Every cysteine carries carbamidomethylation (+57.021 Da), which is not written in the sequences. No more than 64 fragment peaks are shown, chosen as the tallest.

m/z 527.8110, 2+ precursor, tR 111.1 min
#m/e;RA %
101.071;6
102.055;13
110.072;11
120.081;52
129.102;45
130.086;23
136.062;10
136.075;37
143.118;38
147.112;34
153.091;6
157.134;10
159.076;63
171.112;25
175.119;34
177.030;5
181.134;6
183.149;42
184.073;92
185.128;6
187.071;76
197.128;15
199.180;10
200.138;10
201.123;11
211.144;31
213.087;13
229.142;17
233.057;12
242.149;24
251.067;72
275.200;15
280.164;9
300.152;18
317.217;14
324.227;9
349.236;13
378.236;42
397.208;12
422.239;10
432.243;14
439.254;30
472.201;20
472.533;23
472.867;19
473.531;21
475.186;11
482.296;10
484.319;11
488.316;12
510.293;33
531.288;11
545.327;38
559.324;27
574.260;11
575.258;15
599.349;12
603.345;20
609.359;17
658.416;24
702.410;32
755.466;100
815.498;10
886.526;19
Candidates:
1) DALPLLDAVK - 0.99
Chemical formula: C48H83N11O15; Calculated mass: 1053.6070 Da; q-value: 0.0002; Residues whose order the peaks leave open: D1-A2, A8-V9
Fragment matches: {"129.102": "y1-H2O+", "130.086": "y1-NH3+", "147.112": "y1+", "159.076": "a2+", "187.071": "b2+", "300.152": "b3+", "317.217": "y3+", "324.227": "internal-LPL", "378.236": "y7++", "397.208": "b4+", "432.243": "y4+", "439.254": "internal-PLLD", "482.296": "a5+", "510.293": "b5+", "545.327": "y5+", "609.359": "internal-PLLDAV", "658.416": "y6+", "755.466": "y7+"}

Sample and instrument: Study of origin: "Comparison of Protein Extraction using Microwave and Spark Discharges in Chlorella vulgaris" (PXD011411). The material is from Chlorella vulgaris. Sample details: material: whole cells; treatment: spark discharge; extract: pellet; time: directly processed. The digestion used trypsin. Instrument: Q Exactive, HCD.